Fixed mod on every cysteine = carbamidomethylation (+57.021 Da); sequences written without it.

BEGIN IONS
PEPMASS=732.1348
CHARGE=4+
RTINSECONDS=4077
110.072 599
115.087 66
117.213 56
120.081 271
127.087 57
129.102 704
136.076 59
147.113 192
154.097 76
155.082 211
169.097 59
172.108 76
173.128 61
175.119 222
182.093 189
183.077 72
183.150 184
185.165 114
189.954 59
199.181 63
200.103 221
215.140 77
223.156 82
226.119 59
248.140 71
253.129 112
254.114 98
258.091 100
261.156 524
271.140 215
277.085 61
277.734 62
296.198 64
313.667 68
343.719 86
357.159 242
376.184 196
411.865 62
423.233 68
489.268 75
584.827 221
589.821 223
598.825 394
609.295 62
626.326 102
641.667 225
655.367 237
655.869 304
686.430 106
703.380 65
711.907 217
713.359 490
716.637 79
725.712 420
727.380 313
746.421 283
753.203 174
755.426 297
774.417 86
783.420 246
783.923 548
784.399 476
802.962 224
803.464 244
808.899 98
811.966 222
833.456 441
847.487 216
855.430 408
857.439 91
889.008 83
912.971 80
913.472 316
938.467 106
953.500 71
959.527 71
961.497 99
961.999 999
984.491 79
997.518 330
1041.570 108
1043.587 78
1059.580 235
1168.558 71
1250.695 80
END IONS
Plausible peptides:
  KVQFAEALATHILSLATEM(ox)AASHLDNK	high
Share of listed intensity explained: 50%; Protein match: A-kinase anchor protein 11 (AKAP11, Q9UKA4); Species: Homo sapiens
Peak labels: 147.113 y1; 261.156 y2; 376.184 y3; 489.268 y4; 626.326 y5; 313.667 y5^2; 713.359 y6; 784.399 y7; 855.430 y8; 808.899 y15^2; 984.491 y18^2; 857.439 y24^3; 703.380 b6; 774.417 b7; 1059.580 b10; 598.825 b11^2; 655.367 b12^2; 711.907 b13^2; 755.426 b14^2; 811.966 b15^2; 847.487 b16^2; 129.102 y1-H2O; 609.295 y5-NH3; 938.467 y9-CH4SO; 1168.558 y11-CH4SO; 1041.570 b10-H2O; 589.821 b11-H2O^2; 746.421 b14-H2O^2; 802.962 b15-H2O^2; 803.464 b15-NH3^2; 889.008 b17-H2O^2; 277.085 int. EM(ox); 423.233 int. LATH; 110.072 Imm-H; 120.081 Imm-F; 655.869 b12^2+i

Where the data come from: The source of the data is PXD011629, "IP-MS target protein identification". Protease for the digest: trypsin. Fragmentation was carried out by HCD.